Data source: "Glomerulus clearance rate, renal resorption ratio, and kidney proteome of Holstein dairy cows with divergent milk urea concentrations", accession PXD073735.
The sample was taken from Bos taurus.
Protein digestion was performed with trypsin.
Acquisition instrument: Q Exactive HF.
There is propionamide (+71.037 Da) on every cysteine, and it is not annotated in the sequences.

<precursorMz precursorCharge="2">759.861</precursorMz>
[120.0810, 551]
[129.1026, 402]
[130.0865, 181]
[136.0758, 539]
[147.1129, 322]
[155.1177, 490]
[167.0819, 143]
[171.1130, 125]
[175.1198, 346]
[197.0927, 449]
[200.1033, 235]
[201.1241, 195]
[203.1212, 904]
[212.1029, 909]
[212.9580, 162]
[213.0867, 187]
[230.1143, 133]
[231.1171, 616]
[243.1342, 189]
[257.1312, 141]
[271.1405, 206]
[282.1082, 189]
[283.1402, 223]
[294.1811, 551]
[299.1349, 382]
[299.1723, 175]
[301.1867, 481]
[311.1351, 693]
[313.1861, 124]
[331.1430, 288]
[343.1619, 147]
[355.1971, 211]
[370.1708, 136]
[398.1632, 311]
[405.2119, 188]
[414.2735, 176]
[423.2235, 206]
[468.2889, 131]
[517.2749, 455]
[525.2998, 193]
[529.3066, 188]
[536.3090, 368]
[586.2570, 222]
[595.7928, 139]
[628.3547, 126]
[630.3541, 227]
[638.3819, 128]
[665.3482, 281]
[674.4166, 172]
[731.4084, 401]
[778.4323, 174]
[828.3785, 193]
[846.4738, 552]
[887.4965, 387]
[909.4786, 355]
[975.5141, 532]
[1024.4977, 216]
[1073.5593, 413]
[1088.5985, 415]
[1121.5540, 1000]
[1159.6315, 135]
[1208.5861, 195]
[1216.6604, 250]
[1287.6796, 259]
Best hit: [+27.9949]-APNSPDMLEIEFK
Assignment confidence: 0.85
Chemical formula: C67H103N15O23S | Bond coverage: 11 of 12 | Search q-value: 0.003 | Taxon: Bos taurus | Measured neutral mass: 1517.707 Da | Residues whose order the peaks leave open: A1-P2
Assignments: {"imm F": 120.0810, "y1-H2O": 129.1026, "y1-NH3": 130.0865, "y1": 147.1129, "b2": 197.0927, "a3": 283.1402, "y2": 294.1811, "int(PNS)": 299.1349, "b3": 311.1351, "a4": 370.1708, "b4": 398.1632, "y3-H2O": 405.2119, "y3": 423.2235, "y4": 536.3090, "int(PDMLE)": 586.2570, "y10-H2O²⁺": 595.7928, "y5": 665.3482, "y6": 778.4323, "y7": 909.4786, "y8": 1024.4977, "y9": 1121.5540, "y10": 1208.5861}